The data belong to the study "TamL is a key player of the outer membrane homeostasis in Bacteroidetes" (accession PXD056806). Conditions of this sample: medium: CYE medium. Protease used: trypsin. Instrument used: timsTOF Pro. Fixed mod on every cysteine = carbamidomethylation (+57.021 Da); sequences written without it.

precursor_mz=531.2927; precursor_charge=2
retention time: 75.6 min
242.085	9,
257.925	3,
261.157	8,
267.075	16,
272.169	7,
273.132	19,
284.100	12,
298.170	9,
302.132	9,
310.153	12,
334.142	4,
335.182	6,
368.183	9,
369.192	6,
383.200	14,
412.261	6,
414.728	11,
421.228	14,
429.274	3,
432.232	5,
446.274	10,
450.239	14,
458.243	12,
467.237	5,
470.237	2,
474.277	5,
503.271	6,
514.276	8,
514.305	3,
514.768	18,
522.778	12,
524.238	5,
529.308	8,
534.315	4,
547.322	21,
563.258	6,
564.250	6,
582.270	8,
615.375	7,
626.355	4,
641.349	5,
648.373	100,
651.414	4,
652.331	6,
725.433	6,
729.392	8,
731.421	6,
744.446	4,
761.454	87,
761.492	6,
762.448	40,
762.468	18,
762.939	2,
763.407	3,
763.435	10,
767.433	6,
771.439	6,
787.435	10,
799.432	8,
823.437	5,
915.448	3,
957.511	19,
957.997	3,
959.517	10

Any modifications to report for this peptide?
Modifications to report: none.

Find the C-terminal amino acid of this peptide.
Lysine, written K.

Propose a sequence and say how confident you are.
  NWITTLWK, probability 0.99

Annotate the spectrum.
a2 (273.132); b2-NH3 (284.100); y3 (446.274); y7 2+ (474.277); parent-NH3 2+ (522.778); y4-H2O (529.308); y4 (547.322); y5 (648.373); b6 (729.392); y6 (761.454)